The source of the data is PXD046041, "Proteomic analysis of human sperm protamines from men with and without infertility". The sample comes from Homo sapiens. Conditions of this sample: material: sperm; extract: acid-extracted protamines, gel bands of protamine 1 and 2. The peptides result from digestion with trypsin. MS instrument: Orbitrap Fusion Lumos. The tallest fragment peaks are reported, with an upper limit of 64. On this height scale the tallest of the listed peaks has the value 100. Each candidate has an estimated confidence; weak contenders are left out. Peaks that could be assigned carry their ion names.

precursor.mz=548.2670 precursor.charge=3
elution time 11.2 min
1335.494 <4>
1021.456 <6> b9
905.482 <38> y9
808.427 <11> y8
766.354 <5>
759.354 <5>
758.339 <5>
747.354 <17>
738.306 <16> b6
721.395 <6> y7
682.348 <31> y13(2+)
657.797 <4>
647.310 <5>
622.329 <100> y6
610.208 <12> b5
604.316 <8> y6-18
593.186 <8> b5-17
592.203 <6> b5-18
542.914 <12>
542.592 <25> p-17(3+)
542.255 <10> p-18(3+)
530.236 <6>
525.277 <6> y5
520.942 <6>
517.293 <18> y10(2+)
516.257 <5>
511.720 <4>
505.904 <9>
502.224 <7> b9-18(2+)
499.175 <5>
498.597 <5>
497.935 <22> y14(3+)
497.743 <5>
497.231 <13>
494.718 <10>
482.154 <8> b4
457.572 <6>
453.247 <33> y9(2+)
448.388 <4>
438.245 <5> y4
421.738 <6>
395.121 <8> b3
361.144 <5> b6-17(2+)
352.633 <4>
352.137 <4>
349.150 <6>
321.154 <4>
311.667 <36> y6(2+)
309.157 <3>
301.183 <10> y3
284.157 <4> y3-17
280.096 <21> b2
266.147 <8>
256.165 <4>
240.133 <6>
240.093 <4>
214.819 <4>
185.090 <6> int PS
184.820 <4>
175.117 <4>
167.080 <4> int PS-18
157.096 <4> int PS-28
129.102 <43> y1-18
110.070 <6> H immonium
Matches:
- C[+47.9847]KDSQKPSVPSHGPK	strong
Elemental formula: C67H111N21O25S; Theoretical neutral mass: 1641.7781 Da; Precursor error: +0.7 ppm; Matched intensity: 73%; Bond coverage: 12 of 14; Residues the ladder does not order: G13-K15